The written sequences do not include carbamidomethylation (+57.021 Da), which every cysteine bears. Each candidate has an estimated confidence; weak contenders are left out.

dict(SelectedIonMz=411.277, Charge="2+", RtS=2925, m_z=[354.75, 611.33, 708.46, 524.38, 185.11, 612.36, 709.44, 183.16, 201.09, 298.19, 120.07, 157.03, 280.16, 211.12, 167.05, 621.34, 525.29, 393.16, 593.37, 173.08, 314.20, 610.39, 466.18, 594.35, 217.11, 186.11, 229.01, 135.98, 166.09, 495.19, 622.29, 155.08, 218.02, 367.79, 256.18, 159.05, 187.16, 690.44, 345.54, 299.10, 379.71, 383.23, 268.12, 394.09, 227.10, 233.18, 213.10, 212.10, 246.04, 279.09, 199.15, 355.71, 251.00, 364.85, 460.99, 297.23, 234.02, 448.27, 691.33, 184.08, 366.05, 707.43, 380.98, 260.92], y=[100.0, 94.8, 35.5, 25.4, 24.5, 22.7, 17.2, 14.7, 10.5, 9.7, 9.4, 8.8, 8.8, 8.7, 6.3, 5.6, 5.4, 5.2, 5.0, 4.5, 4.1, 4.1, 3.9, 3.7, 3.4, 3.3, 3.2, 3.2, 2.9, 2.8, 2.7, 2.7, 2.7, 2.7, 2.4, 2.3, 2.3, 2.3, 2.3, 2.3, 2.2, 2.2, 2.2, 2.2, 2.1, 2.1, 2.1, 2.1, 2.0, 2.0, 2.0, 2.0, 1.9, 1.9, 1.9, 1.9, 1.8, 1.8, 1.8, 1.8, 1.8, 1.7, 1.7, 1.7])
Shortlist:
  LPSLLLR[Label:13C(6)15N(4)] | 0.90
  IPSILLR[Label:13C(6)15N(4)] | 0.05
Formula: C32[13C]6H70N6[15N]4O9
Monoisotopic mass: 820.5410 Da
Explained intensity: 71%
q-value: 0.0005
Precursor neutral mass: 820.539 Da
Explained peaks (best match):
185.11: y1
524.38: y4
611.33: y5
708.46: y6
354.75: y6++
211.12: b2
593.37: y5-H2O
690.44: y6-H2O
183.16: a2
383.23: a4
280.16: b3-H2O or y2-H2O
298.19: b3 or y2
525.29: y4 isotope
612.36: y5 isotope
709.44: y6 isotope

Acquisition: The origin of the sample is Saccharomyces cerevisiae. The proteins were cleaved with trypsin. Peptides were fragmented with HCD and the spectra were recorded on Orbitrap Fusion. Fragment m/z values are accurate only to about 0.5.